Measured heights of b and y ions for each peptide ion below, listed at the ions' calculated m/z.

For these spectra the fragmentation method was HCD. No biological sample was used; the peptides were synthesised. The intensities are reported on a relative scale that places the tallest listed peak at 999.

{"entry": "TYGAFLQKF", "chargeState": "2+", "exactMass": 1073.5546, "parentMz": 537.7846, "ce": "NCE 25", "mz": [166.086,265.118,294.181,322.140,393.177,422.240,487.261,535.324,653.329,682.392,753.429,781.388,810.451,909.483,973.514], "ab": [120,300,110,100,40,60,40,60,20,110,50,20,999,20,50], "assignment": ["y1","b2","y2","b3","b4","y3","y8^2","y4","b6","y5","y6","b7","y7","b8","y8"]}

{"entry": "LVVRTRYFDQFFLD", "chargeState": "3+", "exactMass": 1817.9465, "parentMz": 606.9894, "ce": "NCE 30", "mz": [134.045,247.129,575.822,639.851,713.385,786.920,843.462], "ab": [230,220,270,390,769,999,240], "assignment": ["y1","y2","b9^2","b10^2","b11^2","b12^2","b13^2"]}

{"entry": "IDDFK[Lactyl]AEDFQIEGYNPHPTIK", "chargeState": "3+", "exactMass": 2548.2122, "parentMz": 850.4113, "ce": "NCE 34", "mz": [147.113,229.118,260.197,298.182,344.145,458.297,691.330,692.409,1026.537,1155.579,1268.663], "ab": [498,336,223,235,229,517,141,999,381,376,257], "assignment": ["y1","b2","y2","y5^2","b3","y4","b5","y6","y9","y10","y11"]}

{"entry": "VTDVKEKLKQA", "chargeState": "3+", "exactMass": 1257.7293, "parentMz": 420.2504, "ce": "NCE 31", "mz": [201.123,218.114,346.208,422.766,459.293,472.300,529.814,580.338,587.388,716.430,844.525,943.594], "ab": [140,130,100,150,60,350,390,999,60,160,140,40], "assignment": ["b2","y2","y3","y7^2","y4","y8^2","y9^2","y10^2","y5","y6","y7","y8"]}

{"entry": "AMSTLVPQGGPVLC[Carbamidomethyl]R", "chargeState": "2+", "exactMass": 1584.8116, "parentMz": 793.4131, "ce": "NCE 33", "mz": [175.119,203.085,290.117,335.150,391.165,443.732,448.234,492.258,504.249,541.792,603.317,644.355,700.370,701.376,758.398,886.456,942.471,983.509,1082.578,1195.662,1296.709,1383.741], "ab": [44,34,14,14,13,3,13,46,40,6,7,14,4,23,57,24,10,999,120,34,7,12], "assignment": ["y1","b2","b3","y2","b4","y8^2","y3","y9^2","b5","y10^2","b6","y5","b7","y6","y7","y8","b10","y9","y10","y11","y12","y13"]}

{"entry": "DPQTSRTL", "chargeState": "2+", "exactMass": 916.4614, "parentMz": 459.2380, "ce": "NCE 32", "mz": [132.102,213.087,233.150,341.146,389.251,401.725,476.283,577.330,705.389,786.374,802.442], "ab": [230,190,60,60,80,310,380,999,649,20,20], "assignment": ["y1","b2","y2","b3","y3","y7^2","y4","y5","y6","b7","y7"]}

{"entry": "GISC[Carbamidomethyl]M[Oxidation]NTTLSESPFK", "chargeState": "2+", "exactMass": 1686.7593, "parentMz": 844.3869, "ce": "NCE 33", "mz": [147.113,171.113,258.145,294.181,391.234,478.266,694.341,807.425,908.472,1009.520,1123.563], "ab": [999,762,346,450,674,594,576,276,389,274,963], "assignment": ["y1","b2","b3","y2","y3","y4","y6","y7","y8","y9","y10"]}

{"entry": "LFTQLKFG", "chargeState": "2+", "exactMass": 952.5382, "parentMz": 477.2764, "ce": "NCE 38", "mz": [223.108,261.160,347.200,351.203,362.207,464.287,490.266,592.345,693.393,840.461], "ab": [440,390,40,999,50,290,120,100,260,70], "assignment": ["y2","b2","y6^2","y3","b3","y4","b4","y5","y6","y7"]}

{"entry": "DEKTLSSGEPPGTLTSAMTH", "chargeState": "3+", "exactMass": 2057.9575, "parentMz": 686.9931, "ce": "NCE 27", "mz": [156.077,245.077,257.124,388.165,459.202,474.219,508.247,522.746,546.234,556.774,587.304,647.282,650.307,674.336,760.366,761.368,818.389,861.413,907.951,918.435,947.432,1015.488,1112.541], "ab": [110,30,30,10,10,30,50,20,30,999,30,60,10,20,40,30,20,20,10,30,210,100,40], "assignment": ["y1","b2","y2","y3","y4","b4","y10^2","b10^2","y5","y11^2","b5","y6","b13^2","b6","y7","b7","b8","y8","y18^2","y9","b9","y10","y11"]}

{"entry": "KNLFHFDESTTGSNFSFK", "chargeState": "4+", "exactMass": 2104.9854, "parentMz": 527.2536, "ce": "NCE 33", "mz": [147.113,243.145,294.181,320.682,356.229,365.182,381.213,444.217,451.730,503.298,516.251,528.282,559.767,584.262,610.291,640.357,642.325,689.325,729.357,786.378,887.426,902.452,1031.495,1118.526,1219.574], "ab": [430,30,400,110,80,40,689,50,480,80,509,599,360,60,130,260,539,90,430,999,200,70,100,50,40], "assignment": ["y1","b2","y2","b5^2","b3","y6^2","y3","y8^2","b7^2","b4","b8^2","y4","b9^2","y15^3","b10^2","b5","y5","b12^2","y6","y7","y8","b7","b8","b9","b10"]}

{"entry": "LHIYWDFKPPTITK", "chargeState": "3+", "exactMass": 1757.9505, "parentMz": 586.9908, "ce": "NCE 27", "mz": [147.113,248.160,251.150,328.703,361.245,364.234,392.750,466.284,523.798,527.298,559.345,600.814,616.837,656.398,698.369,699.864,713.377,754.911,756.406,784.493,806.930,823.440,828.404,931.561,975.472,1046.588,1103.567,1232.667], "ab": [70,100,659,240,10,250,40,210,20,70,90,10,120,999,200,40,40,480,60,50,30,30,250,30,120,40,20,30], "assignment": ["y1","y2","b2","y6^2","y3","b3","y7^2","y8^2","y9^2","b4","y5","b9^2","y10^2","y6","y11^2","b11^2","b5","y12^2","b12^2","y7","b13^2","y13^2","b6","y8","b7","y9","b8","y10"]}

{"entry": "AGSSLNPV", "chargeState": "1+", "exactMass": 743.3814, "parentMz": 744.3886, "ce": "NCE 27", "mz": [215.139,216.098,303.130,329.182,416.214,442.266,530.257,616.330,627.310], "ab": [849,30,80,759,200,30,999,20,100], "assignment": ["y2","b3","b4","y3","b5","y4","b6","y6","b7"]}